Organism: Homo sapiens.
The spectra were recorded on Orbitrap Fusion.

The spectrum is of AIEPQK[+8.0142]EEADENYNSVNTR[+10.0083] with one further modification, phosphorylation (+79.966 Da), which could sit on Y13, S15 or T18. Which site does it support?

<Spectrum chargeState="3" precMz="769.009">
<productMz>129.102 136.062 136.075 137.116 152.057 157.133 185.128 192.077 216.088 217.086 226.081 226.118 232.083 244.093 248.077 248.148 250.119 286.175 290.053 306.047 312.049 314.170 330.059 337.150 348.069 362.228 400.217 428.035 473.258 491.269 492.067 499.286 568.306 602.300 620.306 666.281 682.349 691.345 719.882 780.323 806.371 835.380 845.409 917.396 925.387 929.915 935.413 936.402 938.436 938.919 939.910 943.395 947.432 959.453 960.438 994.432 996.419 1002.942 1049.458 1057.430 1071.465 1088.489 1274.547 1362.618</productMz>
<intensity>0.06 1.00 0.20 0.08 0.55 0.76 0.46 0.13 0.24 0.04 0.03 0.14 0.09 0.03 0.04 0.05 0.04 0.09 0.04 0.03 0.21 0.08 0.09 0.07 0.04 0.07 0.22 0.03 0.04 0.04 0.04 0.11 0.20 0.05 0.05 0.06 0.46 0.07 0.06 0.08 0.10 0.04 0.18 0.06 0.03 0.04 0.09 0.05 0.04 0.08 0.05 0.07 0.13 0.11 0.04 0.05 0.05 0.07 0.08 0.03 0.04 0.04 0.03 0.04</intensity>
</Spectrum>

Result: site S15, AIEPQK[+8.0142]EEADENYNS[+79.9663]VNTR[+10.0083]. The ions y5 at 666.281 and y6 at 780.323 fit S15 and not Y13. When tested against y3 at 400.217 and y4 at 499.286, the placement at S15 holds and the placement at T18 does not.

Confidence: 99%
Ions assigned: Y immonium at 136.08 | a2 at 157.13 | b2 at 185.13 | internal EN-H2O at 226.08 | internal PQ at 226.12 | internal EN at 244.09 | y2 at 286.18 | b3 at 314.17 | internal PQK[+8.0142] at 362.23 | y3 at 400.22 | internal EPQK[+8.0142] at 491.27 | y4 at 499.29 | y5-H3PO4 at 568.31 | internal PQK[+8.0142]EE at 620.31 | y5 at 666.28 | y6-H3PO4 at 682.35 | internal PQK[+8.0142]EEA at 691.35 | y6 at 780.32 | y7-H3PO4 at 845.41 | y7-H2O at 925.39 | y7 at 943.40 | y16-H3PO4(2+) at 947.43 | y8-H3PO4 at 959.45 | y16(2+) at 996.42 | y8 at 1057.43 | y9-H3PO4 at 1088.49 | y11-H3PO4 at 1274.55 | b12 at 1362.62